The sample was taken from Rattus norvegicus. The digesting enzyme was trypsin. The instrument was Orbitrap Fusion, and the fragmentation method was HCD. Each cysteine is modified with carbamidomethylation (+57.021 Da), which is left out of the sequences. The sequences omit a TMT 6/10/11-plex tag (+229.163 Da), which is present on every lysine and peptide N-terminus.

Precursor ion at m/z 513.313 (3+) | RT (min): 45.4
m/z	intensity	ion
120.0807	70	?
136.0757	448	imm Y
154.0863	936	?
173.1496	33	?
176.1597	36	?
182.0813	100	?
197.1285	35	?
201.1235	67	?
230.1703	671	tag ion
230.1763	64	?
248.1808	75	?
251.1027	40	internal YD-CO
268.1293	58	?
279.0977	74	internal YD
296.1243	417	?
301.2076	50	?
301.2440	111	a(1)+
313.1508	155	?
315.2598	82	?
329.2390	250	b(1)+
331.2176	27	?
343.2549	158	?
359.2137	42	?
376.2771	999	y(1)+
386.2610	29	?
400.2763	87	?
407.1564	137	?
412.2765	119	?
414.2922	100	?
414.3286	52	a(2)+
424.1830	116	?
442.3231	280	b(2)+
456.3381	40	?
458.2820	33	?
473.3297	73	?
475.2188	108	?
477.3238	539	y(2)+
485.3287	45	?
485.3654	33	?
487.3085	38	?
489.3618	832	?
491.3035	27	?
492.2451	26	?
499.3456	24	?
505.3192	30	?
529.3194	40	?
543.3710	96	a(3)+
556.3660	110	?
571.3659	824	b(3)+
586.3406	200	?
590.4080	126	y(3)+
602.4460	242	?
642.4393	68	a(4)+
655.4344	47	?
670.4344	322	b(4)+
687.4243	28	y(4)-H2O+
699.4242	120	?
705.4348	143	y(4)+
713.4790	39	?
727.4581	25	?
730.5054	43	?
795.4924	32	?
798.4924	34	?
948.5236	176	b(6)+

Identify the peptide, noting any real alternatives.
VIEVYDLTK
Estimated probability: 99%
Other candidates: none close